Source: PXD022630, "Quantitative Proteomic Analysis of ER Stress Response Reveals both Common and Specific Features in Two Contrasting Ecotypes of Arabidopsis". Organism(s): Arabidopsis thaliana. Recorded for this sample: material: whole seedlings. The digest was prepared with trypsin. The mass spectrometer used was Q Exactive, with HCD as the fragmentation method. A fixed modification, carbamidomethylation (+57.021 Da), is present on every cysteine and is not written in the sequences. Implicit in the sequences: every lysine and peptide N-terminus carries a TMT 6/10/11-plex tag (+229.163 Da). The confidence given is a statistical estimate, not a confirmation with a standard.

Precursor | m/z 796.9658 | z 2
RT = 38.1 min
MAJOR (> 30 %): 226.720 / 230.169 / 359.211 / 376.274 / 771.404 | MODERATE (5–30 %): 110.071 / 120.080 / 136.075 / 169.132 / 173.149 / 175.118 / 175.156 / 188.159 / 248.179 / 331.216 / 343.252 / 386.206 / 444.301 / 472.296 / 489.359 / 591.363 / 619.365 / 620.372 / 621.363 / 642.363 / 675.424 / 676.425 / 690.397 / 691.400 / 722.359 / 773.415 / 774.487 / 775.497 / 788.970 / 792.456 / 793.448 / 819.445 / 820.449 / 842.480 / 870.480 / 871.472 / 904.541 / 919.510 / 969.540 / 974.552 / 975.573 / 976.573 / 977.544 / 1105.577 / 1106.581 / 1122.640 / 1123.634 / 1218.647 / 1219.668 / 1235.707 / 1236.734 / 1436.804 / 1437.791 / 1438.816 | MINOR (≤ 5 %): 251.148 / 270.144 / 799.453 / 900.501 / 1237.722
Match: ELFAEVGELK
Chance of being right: 99%
Modifications: only the fixed ones | Formula: C68[13C]8H123N13[15N]2O21 | Monoisotopic mass: 1591.9227 Da | Mass error: -3.5 ppm | Backbone bonds with an ion: 8 of 9 | Order not fixed by the main ion series: G7-E8
Peak identities: [(120.08, "Imm-F"), (230.17, "whole tag"), (331.22, "a1"), (359.21, "b1"), (376.27, "y1"), (444.30, "a2"), (472.30, "b2"), (489.36, "y2"), (591.36, "a3"), (619.37, "b3"), (675.42, "y4"), (690.40, "b4"), (774.49, "y5"), (819.45, "b5"), (900.50, "b6-H2O")]